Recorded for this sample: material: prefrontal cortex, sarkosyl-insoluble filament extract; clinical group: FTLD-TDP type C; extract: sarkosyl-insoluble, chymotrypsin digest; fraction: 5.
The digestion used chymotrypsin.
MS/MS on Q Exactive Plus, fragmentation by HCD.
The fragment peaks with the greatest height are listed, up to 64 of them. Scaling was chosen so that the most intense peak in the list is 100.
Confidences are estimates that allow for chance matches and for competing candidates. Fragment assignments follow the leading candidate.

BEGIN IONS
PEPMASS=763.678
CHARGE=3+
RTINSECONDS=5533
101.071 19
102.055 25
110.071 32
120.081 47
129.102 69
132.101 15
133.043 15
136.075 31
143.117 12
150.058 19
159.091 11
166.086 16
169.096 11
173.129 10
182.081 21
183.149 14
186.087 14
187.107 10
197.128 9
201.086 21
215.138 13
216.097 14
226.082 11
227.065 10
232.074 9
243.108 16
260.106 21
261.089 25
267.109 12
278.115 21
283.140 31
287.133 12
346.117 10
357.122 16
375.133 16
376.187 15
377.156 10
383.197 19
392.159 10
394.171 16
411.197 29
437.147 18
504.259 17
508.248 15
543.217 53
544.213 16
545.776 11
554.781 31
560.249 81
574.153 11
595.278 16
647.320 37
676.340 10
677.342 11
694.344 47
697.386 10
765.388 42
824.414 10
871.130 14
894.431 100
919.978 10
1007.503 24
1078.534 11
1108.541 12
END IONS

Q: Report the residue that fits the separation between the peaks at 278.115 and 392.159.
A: Peak-to-peak difference 114.044; matches asparagine (N), residue mass 114.043.

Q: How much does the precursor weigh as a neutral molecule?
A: The value is 2288.012 Da, the product of (m/z − 1.00728) and 3.

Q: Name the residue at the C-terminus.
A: M, that is, methionine.

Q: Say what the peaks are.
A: 150.058 y1 | 278.115 y2 | 392.159 y3 | 560.249 y5 | 267.109 b2 | 508.248 b4 | 595.278 b5 | 694.344 b6 | 765.388 b7 | 383.197 b7²⁺ | 894.431 b8 | 1007.503 b9 | 504.259 b9²⁺ | 554.781 b10²⁺ | 647.320 b12²⁺ | 260.106 y2-H2O | 261.089 y2-NH3 | 375.133 y3-NH3 | 543.217 y5-NH3 | 377.156 b3-H2O | 676.340 b6-H2O | 545.776 b10-H2O²⁺ | 169.096 int PA | 186.087 int NA | 187.107 int SV | 197.128 int IT-H2O | 201.086 int AE | 215.138 int IT | 216.097 int TN | 232.074 int AC[Carbamidomethyl] | 243.108 int NQ | 283.140 int PAN | 287.133 int TNA | 346.117 int NAC[Carbamidomethyl] | 411.197 int PANQ | 437.147 int C[Carbamidomethyl]FE | 101.071 imm(Q) | 102.055 imm(E) | 110.071 imm(H) | 120.081 imm(F) | 133.043 imm(C(cam))

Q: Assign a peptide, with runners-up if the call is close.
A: HEQLSVAEITNAC[Carbamidomethyl]FEPANQM
Certainty: 99%

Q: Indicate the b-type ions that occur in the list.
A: b2, b4, b5, b6, b7, b8, b9, b10 and b12.

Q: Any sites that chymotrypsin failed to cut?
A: The missed-cleavage count is 2, with no cut after L4 and F14.

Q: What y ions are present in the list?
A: y1, y2, y3 and y5.

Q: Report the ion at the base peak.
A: The peak at m/z 894.431 is b8: the first 8 residues (HEQLSVAE), charge 1+.